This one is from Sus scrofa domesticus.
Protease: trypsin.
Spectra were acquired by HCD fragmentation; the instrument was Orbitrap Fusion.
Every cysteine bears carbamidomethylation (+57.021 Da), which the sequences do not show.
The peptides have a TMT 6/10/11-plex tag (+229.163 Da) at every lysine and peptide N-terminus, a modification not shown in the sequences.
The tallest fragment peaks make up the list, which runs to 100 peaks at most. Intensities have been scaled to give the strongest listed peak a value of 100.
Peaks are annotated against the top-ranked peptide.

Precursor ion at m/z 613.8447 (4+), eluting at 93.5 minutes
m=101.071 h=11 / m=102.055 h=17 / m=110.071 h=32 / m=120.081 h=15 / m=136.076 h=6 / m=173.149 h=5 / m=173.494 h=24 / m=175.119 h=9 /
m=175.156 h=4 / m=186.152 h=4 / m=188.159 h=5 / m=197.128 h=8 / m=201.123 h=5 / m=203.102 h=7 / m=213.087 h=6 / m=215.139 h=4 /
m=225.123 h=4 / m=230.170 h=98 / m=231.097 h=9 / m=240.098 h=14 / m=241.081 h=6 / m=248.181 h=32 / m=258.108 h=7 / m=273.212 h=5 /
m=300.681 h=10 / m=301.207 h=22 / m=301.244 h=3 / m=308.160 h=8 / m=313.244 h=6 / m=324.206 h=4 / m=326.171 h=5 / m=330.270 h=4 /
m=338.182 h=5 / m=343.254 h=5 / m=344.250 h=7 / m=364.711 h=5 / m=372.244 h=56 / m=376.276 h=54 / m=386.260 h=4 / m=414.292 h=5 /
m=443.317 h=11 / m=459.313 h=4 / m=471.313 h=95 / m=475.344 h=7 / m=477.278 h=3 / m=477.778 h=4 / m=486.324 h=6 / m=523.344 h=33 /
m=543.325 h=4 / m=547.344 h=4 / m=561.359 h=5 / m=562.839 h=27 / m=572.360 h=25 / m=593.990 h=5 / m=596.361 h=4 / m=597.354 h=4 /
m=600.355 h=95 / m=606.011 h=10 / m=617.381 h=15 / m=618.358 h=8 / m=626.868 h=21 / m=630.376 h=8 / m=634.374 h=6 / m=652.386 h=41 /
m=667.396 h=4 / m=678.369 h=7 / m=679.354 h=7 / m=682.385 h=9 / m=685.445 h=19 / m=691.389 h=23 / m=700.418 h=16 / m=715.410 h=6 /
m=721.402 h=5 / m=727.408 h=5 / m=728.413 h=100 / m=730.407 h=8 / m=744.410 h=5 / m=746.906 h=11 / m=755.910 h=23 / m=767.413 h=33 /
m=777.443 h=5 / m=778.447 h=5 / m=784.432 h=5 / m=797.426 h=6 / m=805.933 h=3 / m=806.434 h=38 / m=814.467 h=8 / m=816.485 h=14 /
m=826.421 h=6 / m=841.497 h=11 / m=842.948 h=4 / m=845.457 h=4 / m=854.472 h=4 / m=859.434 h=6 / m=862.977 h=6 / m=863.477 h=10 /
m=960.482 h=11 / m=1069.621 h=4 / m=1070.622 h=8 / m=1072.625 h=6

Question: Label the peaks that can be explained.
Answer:
- y1 +K, 376.28
- y2 +F, 523.34
- y3 +E, 652.39
- y4 +N(+0.98), 767.41
- y5²⁺ +K, 562.84
- y6²⁺ +Q, 626.87
- y7²⁺ +E, 691.39
- y8²⁺ +E, 755.91
- y9²⁺ +T, 806.43
- y10²⁺ +L, 862.98
- b1 +A, 301.21
- b2 +A, 372.24
- b3 +V, 471.31
- b4 +E, 600.36
- b5 +Q, 728.41
- b6 +L, 841.50
- y3-H2O, 634.37
- y6-NH3²⁺, 618.36
- y7-H2O²⁺, 682.39
- y8-H2O²⁺, 746.91
- y9-H2O²⁺, 797.43
- a1, 273.21
- a2, 344.25
- a3, 443.32
- a4, 572.36
- a5, 700.42
- internal LT-H2O, 197.13
- internal TE-CO, 203.10
- internal TE-H2O, 213.09
- internal LT, 215.14
- internal TE, 231.10
- internal EQ-H2O, 240.10
- internal EQ, 258.11
- internal QK, 486.32
- internal EEQK, 744.41
- Imm-Q, 101.07
- Imm-E, 102.06
- Imm-F, 120.08
- cleaved tag, 230.17
- y10²⁺ 13C, 863.48

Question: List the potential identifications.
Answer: AAVEQLTEEQKN(+0.98)EFK (confidence 99%)

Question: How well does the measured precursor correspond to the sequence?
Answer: Calculated m/z: 613.8439; error: +1.3 ppm.